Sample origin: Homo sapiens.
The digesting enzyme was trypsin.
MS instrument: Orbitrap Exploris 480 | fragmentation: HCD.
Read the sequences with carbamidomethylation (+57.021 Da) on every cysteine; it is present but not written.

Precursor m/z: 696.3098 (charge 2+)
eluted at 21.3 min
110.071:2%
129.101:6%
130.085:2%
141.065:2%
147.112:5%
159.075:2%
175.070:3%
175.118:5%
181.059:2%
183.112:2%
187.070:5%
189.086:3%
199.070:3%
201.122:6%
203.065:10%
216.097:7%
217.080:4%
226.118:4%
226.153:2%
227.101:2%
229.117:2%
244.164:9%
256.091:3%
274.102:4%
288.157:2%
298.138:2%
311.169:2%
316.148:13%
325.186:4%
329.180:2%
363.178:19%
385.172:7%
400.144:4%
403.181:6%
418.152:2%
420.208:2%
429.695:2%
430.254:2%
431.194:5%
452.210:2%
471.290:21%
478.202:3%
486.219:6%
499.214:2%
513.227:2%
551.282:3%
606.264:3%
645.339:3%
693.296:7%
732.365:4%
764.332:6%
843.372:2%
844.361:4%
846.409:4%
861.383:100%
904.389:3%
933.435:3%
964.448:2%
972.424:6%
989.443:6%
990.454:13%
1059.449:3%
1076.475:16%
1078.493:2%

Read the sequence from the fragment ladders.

Precursor record: m/z 696.3098 | charge 2+ | neutral mass 1390.605 Da.

Stepping through the y ions from the C-terminus, beginning from water plus a proton (19.018):
y1 175.118: +156.100 = R
y3 363.178: +188.060 = perhaps G + M, or S + T (order unknown)
y4 478.202: +115.024 = D
y5 606.264: +128.062 = Q
y6 693.296: +87.032 = S
y7 764.332: +71.036 = A
y8 861.383: +97.051 = P
y9 989.443: +128.060 = Q
y10 1076.475: +87.032 = S
Mass difference, last y ion to MH+: 315.14 = perhaps E + W (order unknown)

b series, N-terminal residue first, counted from a proton (1.007):
b2 203.065: +202.058 = perhaps A + M, or D + S (order unknown)
b3 316.148: +113.083 = L/I
b4 403.181: +87.033 = S

These steps get as far as [202.058]LSQPASQD[188.060]R, leaving the gaps open. I and L are not distinguished.

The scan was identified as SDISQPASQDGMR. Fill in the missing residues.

202.058 = SD (calculated 202.059)
188.060 = GM (calculated 188.062)
Calculated mass 1390.615 Da; observed 1390.605 Da.

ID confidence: near certain
Peaks accounted for: y_1 at 175.118; y_3 at 363.178; y_4 at 478.202; y_5 at 606.264; y_6 at 693.296; y_7 at 764.332; y_8 at 861.383; y_8²⁺ at 431.194; y_9 at 989.443; y_10 at 1076.475; b_2 at 203.065; b_3 at 316.148; b_4 at 403.181; y_8-H2O at 843.372; y_8-NH3 at 844.361; y_9-NH3 at 972.424; y_9-H2O²⁺ at 486.219; y_10-NH3 at 1059.449; b_3-H2O at 298.138; b_4-H2O at 385.172; b_5-H2O at 513.227; a_2 at 175.070; a_3 at 288.157; internal-AS-H2O at 141.065; internal-AS at 159.075; internal-IS-H2O at 183.112; internal-IS at 201.122; internal-SQ at 216.097; internal-QP at 226.118; internal-DI at 229.117; internal-ISQ-H2O at 311.169; internal-ISQ at 329.180; internal-PASQD at 499.214